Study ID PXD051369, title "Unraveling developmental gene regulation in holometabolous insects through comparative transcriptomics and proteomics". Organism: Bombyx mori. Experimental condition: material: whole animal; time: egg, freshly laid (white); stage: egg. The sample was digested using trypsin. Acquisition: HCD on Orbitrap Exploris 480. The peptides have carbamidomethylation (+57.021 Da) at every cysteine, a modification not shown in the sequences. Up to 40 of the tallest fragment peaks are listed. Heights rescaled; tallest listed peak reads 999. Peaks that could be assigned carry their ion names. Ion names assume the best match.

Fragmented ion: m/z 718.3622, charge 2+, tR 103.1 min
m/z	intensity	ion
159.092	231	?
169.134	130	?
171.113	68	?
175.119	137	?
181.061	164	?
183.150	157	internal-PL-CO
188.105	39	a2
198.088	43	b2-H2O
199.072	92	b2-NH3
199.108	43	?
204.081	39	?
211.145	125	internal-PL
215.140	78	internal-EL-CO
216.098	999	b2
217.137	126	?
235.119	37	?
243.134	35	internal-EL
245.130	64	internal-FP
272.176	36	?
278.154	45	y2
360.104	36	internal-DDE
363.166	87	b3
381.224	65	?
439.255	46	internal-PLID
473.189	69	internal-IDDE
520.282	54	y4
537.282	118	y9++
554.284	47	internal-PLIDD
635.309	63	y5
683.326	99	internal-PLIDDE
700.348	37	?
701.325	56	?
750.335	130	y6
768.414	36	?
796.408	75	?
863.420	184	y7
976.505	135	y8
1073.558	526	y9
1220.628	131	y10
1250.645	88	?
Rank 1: SQFPLIDDELMK
Confidence in the match: very strong, 99%
Molecular formula: C64H102N14O21S
Calculated mass: 1434.7065 Da
Intensity explained: 71%
From protein: ATP-binding cassette sub-family F member 3 (A0A8R2QYC9)
Position in protein: 10-21
Protein's organism: Bombyx mori
Measured neutral mass: 1434.710 Da
Order not shown by the fragments: S1-Q2, E9-L10, M11-K12